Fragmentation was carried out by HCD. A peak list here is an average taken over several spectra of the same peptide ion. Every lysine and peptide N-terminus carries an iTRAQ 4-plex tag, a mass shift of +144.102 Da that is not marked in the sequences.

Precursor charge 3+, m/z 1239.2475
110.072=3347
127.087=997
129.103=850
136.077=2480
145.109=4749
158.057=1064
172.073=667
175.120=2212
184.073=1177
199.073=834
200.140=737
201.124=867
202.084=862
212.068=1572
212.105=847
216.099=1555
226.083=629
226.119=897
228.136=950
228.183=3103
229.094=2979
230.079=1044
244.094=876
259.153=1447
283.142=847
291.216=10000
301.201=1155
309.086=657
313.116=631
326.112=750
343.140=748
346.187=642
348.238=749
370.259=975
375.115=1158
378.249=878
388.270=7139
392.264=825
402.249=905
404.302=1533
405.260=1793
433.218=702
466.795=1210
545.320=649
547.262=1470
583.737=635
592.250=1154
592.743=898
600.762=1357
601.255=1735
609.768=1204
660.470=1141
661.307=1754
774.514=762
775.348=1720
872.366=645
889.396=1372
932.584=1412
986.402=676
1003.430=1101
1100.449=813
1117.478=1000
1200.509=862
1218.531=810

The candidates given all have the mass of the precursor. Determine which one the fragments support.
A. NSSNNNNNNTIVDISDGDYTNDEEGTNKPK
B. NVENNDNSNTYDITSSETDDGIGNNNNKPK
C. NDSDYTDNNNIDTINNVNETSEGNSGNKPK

(A)
The b and y ions that match come to 16 for A, 5 for B and 6 for C.

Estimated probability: 0.99
Ion assignments: 136.08 -> imm(Y); 145.11 -> whole tag; 184.07 -> internal SN-H2O; 201.12 -> internal IS; 202.08 -> internal SN; 216.10 -> internal NT; 229.09 -> internal NN; 230.08 -> internal ND; 259.15 -> b1; 291.22 -> y1; 343.14 -> internal NNN; 346.19 -> b2; 370.26 -> y2-H2O; 375.12 -> internal SDGD; 388.27 -> y2; 433.22 -> b3; 466.80 -> y6²⁺; 545.32 -> internal GTNK; 547.26 -> b4; 660.47 -> y3; 661.31 -> b5; 774.51 -> y4; 775.35 -> b6; 872.37 -> b7-NH3; 889.40 -> b7; 932.58 -> y6; 986.40 -> b8-NH3; 1003.43 -> b8; 1100.45 -> b9-NH3; 1117.48 -> b9; 1200.51 -> b10-H2O; 1218.53 -> b10